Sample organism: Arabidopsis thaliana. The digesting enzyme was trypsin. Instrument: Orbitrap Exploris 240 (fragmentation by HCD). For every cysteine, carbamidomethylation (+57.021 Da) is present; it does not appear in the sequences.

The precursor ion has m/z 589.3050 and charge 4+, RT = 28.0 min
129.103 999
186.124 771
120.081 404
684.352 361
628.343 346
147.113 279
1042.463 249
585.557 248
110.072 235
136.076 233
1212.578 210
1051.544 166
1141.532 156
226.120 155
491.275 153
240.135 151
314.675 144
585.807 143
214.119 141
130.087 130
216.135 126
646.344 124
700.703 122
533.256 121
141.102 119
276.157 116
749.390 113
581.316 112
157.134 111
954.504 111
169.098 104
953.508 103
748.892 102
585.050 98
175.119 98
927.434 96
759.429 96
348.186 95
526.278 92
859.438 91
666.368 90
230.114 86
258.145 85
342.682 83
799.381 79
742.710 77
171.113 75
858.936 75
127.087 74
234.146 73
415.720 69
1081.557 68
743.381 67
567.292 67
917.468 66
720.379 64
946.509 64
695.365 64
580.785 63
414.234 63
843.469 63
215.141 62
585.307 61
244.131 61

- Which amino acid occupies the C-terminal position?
  It is lysine (K).

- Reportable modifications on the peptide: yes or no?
  No, none.

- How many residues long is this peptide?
  A total of 23 residues.

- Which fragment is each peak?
  y1 +K (147.113); y2 +E (276.157); y5 +AGE (533.256); y6 +L (646.344); y7 +L (759.429); y9 +GH (953.508); y14²⁺ (720.379); y15²⁺ +G (748.892); y17²⁺ +GY (858.936); y22³⁺ (742.710); b2 +KG (186.124); b5 +PAH (491.275); b7 +FG (695.365); b7²⁺ (348.186); b12²⁺ (580.785); y1-H2O (129.103); y1-NH3 (130.087); y2-H2O (258.145); b2-NH3 (169.098); precursor-NH3⁴⁺ (585.050); internal-TL (215.141); internal-GPA (226.120); imm. H (110.072); imm. F (120.081); imm. Y (136.076); y15²⁺ M+1 (749.390); y17²⁺ M+1 (859.438); y9 M+1 (954.504)

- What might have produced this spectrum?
  KGPAHFGYGSGTLQGHLLAGEEK (0.99)

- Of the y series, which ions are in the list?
  y1, y2, y5, y6, y7, y9, y14, y15, y17 and y22.